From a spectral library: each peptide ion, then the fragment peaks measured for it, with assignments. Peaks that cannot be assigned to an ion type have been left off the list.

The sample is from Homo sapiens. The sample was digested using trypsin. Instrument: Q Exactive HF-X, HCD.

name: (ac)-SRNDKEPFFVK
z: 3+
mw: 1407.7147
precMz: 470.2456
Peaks
	102.055	245 "a(1)"
	120.081	887 "Imm-F"
	129.102	999 "y(1)-18"
	130.086	395 "y(1)-17"
	147.112	512 "y(1)"
	197.128	126 "y(3)^2+"
	246.180	139 "y(2)"
	319.189	256 "y(5)^2+"
	377.677	344 "b(6)-18^2+"
	386.682	398 "b(6)^2+"
	392.194	284 "int. PFF"
	393.249	154 "y(3)"
	491.268	89 "int. PFFV"
	508.744	94 "b(8)^2+"
	515.218	457 "b(4)"
	540.317	121 "y(4)"
	637.370	463 "y(5)"
	643.313	202 "b(5)"
	772.355	124 "b(6)"
Confidence in the match: secure

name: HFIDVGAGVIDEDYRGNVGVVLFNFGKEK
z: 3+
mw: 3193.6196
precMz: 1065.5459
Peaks
	257.139	478 "a(2)"
	285.134	999 "b(2)"
	376.185	49 "int. FID"
	380.207	206 "b(3)-18"
	398.218	202 "b(3)"
	461.273	86 "y(4)"
	513.245	254 "b(4)"
	584.320	103 "a(5)"
	608.342	79 "y(5)"
	612.315	276 "b(5)"
	669.346	111 "b(6)"
	722.382	82 "y(6)"
	740.370	93 "b(7)"
	869.449	83 "y(7)"
	896.457	72 "b(9)"
	897.467	74 "b(9) M+1"
	913.997	246 "y(16)^2+"
	982.540	69 "y(8)"
	1036.032	103 "y(18)^2+"
	1057.530	69 "b(20)^2+"
	1059.534	132 "prec-18^3+"
	1081.605	52 "y(9)"
	1093.546	49 "y(19)^2+"
	1107.057	71 "b(21)^2+"
	1150.098	83 "y(20)^2+"
	1163.608	45 "b(22)^2+"
	1199.637	99 "y(21)^2+"
	1219.613	44 "y(22)-17^2+"
	1228.131	163 "y(22)^2+"
	1237.673	70 "y(11)"
	1263.655	81 "y(23)^2+"
	1283.660	46 "y(24)-17^2+"
	1292.145	357 "y(24)^2+"
	1341.681	207 "y(25)^2+"
	1368.645	118 "b(13)"
	1399.192	267 "y(26)^2+"
	1455.732	472 "y(27)^2+"
	1529.262	150 "y(28)^2+"
Confidence in the match: secure